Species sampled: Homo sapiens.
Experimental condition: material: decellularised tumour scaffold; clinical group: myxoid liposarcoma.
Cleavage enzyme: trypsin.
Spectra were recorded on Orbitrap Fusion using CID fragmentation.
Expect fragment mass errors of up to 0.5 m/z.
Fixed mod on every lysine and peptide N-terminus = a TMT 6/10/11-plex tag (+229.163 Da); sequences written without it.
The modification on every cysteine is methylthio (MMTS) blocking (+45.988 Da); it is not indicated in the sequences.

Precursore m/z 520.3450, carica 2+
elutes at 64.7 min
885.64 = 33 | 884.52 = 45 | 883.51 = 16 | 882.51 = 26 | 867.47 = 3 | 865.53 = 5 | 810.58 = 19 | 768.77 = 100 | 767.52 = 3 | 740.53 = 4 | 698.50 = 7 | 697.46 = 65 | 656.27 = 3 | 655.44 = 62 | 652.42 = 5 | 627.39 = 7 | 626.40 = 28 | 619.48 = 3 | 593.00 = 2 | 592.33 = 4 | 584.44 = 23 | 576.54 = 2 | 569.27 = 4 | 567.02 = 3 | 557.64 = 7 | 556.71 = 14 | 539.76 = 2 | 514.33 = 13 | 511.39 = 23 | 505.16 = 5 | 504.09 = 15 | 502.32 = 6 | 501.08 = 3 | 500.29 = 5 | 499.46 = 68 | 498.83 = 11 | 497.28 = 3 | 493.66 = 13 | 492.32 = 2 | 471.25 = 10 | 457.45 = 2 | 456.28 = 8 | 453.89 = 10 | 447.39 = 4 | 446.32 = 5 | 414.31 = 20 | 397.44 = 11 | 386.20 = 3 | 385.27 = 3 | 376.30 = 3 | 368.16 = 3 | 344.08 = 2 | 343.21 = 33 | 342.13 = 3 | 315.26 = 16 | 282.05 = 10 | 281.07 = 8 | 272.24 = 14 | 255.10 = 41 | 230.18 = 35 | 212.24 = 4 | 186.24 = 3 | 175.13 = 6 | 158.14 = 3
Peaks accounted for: 158.14 -> y1-NH3; 175.13 -> y1; 272.24 -> y2; 315.26 -> a1; 343.21 -> b1; 368.16 -> y3-NH3; 385.27 -> y3; 414.31 -> b2; 456.28 -> y4; 457.45 -> y4 13C; 471.25 -> b3; 511.39 -> p-H2O²⁺; 584.44 -> b4; 626.40 -> y6; 627.39 -> y6 13C; 655.44 -> b5; 656.27 -> b5 13C; 697.46 -> y7; 698.50 -> y7 13C; 740.53 -> a6; 865.53 -> b7
Sequence: LAGLALPR
Estimated confidence: almost certain
Calculated monoisotopic mass: 1038.6753 Da
Error: +0.2 ppm
Intensity explained: 37%
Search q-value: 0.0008
Protein match: Dual specificity protein phosphatase 23 (DUSP23, Q9BVJ7)
Protein positions: 16-23
Taxon: Homo sapiens
Order not shown by the fragments: none